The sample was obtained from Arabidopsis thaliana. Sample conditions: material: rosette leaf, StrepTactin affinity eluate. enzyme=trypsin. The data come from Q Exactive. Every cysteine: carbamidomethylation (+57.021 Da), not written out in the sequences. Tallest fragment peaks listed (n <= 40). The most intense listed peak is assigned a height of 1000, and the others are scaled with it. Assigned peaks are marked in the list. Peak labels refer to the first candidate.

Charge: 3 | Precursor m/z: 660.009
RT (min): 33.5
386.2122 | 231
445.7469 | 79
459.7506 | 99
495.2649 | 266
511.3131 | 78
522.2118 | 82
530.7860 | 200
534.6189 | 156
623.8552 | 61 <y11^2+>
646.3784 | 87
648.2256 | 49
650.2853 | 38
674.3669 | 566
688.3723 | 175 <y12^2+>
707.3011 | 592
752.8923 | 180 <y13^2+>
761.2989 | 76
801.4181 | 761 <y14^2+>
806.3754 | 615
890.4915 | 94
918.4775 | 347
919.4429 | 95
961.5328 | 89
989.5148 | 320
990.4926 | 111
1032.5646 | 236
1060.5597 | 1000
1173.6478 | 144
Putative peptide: EFVPEESVPYVGEALRR picked at isotope +1 [good]
Modified residues: none
Monoisotopic mass: 1976.0003 Da
Bonds covered: 4 of 16
Order not fixed by the main ion series: E1-V3, S7-R17